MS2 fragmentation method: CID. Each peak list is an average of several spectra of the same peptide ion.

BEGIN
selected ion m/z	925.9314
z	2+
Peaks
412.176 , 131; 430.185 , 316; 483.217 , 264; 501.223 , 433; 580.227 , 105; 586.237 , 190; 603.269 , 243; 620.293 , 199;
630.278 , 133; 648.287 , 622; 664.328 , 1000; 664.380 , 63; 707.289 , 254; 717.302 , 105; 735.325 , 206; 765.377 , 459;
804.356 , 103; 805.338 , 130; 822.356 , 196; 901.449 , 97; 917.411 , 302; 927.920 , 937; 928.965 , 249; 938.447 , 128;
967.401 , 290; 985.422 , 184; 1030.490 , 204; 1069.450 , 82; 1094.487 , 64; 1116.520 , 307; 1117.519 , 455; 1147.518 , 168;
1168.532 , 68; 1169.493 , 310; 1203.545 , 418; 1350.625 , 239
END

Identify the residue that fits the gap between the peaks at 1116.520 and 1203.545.
The distance between the peaks is 87.025, which fits the residue mass of serine (S), 87.032.

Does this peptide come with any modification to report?
The answer is no.

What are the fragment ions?
y(6) (664.328), y(7) (765.377), y(10) (1116.520), y(11) (1203.545), y(12) (1350.625), y(15)^2 (804.356), b(5) (430.185), b(6) (501.223), b(7) (648.287), b(8) (735.325), b(9) (822.356), b(10) (985.422), b(5)-H2O (412.176), b(6)-H2O (483.217), b(7)-H2O (630.278), b(8)-H2O (717.302), b(10)-H2O (967.401), b(12)-H2O (1169.493), a(7) (620.293), precursor-NH3^2 (917.411)

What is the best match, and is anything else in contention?
1) AATDAAFSSYTTPASSFR (prob. 0.99)

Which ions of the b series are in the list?
b5, b6, b7, b8, b9 and b10.

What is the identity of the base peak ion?
The ion y(6) gives the peak at m/z 664.328; it corresponds to the last 6 residues (PASSFR), charge 1+.

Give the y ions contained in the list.
y6, y7, y10, y11, y12 and y15.

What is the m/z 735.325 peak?
m/z 735.325 = b(8); the first 8 residues (AATDAAFS), charge 1+.